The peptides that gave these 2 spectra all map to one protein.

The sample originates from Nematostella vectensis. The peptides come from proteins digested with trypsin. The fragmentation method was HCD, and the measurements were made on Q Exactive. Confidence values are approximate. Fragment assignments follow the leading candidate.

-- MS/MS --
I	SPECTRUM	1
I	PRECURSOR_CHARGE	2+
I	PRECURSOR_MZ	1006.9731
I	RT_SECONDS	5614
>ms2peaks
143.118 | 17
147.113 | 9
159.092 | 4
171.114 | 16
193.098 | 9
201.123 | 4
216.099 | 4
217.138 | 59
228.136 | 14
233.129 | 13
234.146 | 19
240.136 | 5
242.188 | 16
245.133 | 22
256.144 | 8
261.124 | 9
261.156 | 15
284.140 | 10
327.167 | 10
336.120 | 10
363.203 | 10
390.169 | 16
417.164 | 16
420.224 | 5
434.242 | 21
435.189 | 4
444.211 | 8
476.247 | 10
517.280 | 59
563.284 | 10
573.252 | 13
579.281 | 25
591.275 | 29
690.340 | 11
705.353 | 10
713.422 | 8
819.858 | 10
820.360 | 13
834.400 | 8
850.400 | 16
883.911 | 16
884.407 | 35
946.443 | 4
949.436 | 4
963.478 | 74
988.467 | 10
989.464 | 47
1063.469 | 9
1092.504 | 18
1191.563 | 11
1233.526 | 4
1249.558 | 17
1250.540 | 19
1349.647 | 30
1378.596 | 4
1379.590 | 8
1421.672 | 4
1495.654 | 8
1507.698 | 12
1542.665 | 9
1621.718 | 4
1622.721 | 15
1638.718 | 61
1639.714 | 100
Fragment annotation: 261.156 [y2] | 476.247 [y4] | 591.275 [y5] | 690.340 [y6] | 1092.504 [y9] | 1191.563 [y10] | 1349.647 [y12] | 1507.698 [y14] | 1622.721 [y15] | 171.114 [b2] | 228.136 [b3] | 573.252 [y5-18] | 946.443 [y8-17] | 884.407 [y16-18(2+)] | 143.118 [a2] | 216.099 [int(SAG)] | 336.120 [int(GYD)] | 435.189 [int(VGYD)]
Peptide matches:
1. AVGYDSAGTVEC[+57.0215]LVDSQKN 0.99

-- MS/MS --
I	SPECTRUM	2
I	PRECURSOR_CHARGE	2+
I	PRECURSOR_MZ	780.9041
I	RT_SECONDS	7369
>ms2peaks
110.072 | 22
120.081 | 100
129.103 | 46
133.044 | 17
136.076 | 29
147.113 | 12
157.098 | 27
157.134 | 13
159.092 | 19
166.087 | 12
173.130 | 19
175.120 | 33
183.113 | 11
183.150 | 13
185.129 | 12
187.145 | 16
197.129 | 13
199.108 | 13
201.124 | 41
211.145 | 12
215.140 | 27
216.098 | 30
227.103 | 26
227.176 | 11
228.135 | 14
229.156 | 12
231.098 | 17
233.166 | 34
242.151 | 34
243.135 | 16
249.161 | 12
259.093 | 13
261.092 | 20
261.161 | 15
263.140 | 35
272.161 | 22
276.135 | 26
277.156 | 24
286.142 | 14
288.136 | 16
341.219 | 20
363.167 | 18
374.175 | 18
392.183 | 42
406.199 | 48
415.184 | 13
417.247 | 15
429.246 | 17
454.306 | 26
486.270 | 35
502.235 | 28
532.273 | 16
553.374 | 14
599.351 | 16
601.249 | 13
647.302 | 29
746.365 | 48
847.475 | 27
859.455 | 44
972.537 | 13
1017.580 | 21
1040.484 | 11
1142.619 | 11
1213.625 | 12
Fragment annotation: 147.113 [y1] | 429.246 [y4] | 486.270 [y5] | 599.351 [y6] | 847.475 [y8] | 1017.580 [y10] | 157.098 [b1] | 286.142 [b2] | 415.184 [b3] | 601.249 [b5] | 201.124 [y2-17] | 129.103 [a1] | 272.161 [int(GIT)] | 120.081 [imm(F)]
Peptide matches:
1. [+43.0058]-LEEEGITFIGPNAK 0.90

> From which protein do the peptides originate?
Propionyl-CoA carboxylase alpha chain, mitochondrial (NEMVEDRAFT_v1g171935, A7SLP5).

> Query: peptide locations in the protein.
LEEEGITFIGPNAK (142-155), AVGYDSAGTVECLVDSQKN (301-319).

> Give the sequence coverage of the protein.
Sequence coverage is 5% (33 of 710 residues).